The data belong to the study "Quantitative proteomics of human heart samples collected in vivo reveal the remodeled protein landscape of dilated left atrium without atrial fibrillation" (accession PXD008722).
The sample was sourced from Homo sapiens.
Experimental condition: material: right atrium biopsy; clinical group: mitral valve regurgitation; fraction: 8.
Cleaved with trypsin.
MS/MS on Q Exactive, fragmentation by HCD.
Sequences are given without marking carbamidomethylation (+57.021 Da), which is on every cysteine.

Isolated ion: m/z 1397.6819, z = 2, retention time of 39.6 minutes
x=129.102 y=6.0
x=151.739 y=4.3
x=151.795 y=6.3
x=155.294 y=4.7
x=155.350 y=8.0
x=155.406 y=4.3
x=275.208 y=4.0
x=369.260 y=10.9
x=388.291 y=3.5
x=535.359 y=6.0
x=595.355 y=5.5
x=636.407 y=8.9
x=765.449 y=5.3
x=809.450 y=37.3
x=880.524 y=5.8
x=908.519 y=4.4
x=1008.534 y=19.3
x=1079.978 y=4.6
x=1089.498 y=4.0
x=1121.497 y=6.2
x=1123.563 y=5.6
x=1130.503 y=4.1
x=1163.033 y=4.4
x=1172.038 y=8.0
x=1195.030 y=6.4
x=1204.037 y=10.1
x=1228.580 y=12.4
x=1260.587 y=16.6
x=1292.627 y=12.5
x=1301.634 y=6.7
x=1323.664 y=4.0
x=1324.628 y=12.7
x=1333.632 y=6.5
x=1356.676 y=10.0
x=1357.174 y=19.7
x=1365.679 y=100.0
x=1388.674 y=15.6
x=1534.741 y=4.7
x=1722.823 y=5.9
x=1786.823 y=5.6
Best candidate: LVRPEVDVM[Oxidation]CTAFHDNEETFLKK - 0.99
Calculated mass: 2793.3466 Da
Error: +1.0 ppm
Bond coverage: 13 of 22
Source protein: Albumin (ALB, P02768)
Location: 139-161
Species: Homo sapiens
Order not fixed by the main ion series: L1-R3, P4-E5, V6-D7, M9-F13, N16-E17
Marked peaks: 129.102 is y1-H2O; 275.208 is y2; 369.260 is b3; 388.291 is y3; 535.359 is y4; 595.355 is b5; 636.407 is y5; 765.449 is y6; 809.450 is b7; 880.524 is a8; 908.519 is b8; 1008.534 is y8; 1079.978 is b18++; 1121.497 is b19-H2O++; 1123.563 is y9; 1130.503 is b19++; 1195.030 is b20-H2O++; 1204.037 is b20++; 1260.587 is b21++; 1323.664 is b12-CH4SO; 1324.628 is b22++; 1365.679 is parent-CH4SO++; 1388.674 is parent-H2O++; 1534.741 is b13; 1722.823 is b15-CH4SO; 1786.823 is b15